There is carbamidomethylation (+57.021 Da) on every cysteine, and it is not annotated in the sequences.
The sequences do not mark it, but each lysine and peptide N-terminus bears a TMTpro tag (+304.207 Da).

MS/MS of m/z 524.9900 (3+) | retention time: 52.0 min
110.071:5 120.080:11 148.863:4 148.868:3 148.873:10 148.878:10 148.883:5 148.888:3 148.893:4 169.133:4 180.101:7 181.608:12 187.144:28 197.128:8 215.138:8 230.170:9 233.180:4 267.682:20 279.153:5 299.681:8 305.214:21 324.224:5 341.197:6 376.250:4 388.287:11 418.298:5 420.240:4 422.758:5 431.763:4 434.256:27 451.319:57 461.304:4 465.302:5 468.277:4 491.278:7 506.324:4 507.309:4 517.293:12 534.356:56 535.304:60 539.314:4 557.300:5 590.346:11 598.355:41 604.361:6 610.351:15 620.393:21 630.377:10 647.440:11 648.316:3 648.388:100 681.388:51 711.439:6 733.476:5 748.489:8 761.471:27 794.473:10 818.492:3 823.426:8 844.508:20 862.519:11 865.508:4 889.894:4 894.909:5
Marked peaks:
* 451.319 = y1
* 598.355 = y2
* 299.681 = y2++
* 711.439 = y3
* 434.256 = b1
* 535.304 = b2
* 648.388 = b3
* 761.471 = b4
* 862.519 = b5
* 534.356 = y2-CH4SO
* 267.682 = y2-CH4SO++
* 647.440 = y3-CH4SO
* 748.489 = y4-CH4SO
* 794.473 = y4-H2O
* 517.293 = b2-H2O
* 630.377 = b3-H2O
* 844.508 = b5-H2O
* 507.309 = a2
* 620.393 = a3
* 733.476 = a4
* 187.144 = internal-TL-CO
* 197.128 = internal-TL-H2O
* 215.138 = internal-TL
* 305.214 = cleaved tag
Best candidate: ETLITIM(ox)K
Confidence: 0.99
Mods: oxidation on M7
Chemical formula: C58[13C]14H127N11[15N]4O20S
Theoretical neutral mass: 1571.9454 Da
Intensity explained: 67%
Cleavages seen: 7 of 7
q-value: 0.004
Order not shown by the fragments: none

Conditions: Sample from Homo sapiens. Sample details: material: Merkel cell carcinoma cells. The digestion used trypsin. Fragment spectra were generated by HCD and measured on Orbitrap Eclipse.